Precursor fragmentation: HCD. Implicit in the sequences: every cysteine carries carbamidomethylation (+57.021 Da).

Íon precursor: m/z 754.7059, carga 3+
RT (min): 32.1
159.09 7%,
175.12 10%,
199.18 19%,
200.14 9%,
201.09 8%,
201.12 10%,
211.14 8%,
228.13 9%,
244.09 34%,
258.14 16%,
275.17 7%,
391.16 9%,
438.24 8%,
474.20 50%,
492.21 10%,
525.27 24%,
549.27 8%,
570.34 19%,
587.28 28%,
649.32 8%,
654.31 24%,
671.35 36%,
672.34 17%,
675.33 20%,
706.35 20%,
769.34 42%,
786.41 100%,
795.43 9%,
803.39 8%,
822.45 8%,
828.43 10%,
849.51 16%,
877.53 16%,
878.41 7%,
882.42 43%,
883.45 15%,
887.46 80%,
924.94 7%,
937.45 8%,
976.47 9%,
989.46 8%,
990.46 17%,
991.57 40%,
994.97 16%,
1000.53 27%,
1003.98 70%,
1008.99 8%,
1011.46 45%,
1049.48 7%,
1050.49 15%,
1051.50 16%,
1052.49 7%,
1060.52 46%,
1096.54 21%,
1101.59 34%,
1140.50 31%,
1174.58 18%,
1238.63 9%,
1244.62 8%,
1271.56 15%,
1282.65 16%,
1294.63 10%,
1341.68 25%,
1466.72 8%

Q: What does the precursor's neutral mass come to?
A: Result 2261.096 Da; calc: (m/z − 1.00728) × 3.

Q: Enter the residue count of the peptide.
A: The peptide has 20 residues.

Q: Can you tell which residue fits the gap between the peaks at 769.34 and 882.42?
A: With a residue mass of 113.08, leucine or isoleucine (L/I) matches the gap of 113.08.

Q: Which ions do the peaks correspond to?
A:
y(2) +QK	275.17
y(3) +Y	438.24
y(4) +S	525.27
y(5) +E	654.31
y(6) +D	769.34
y(7) +L	882.42
y(8) +E	1011.46
y(9) +E	1140.50
y(15) 2+	924.94
y(17) 2+ +GT	1003.98
y(18) 2+ +L	1060.52
b(6)	570.34
b(9) +PPI	877.53
b(10) +N	991.57
y(2)-NH3	258.14
y(17)-H2O 2+	994.97
y(18)-H2O 2+	1051.50

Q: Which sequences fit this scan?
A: AALGTRPPINMEELDESYQK
Confidence: almost certain
Runners-up: none in contention

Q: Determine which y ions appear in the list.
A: y2, y3, y4, y5, y6, y7, y8, y9, y15, y17 and y18.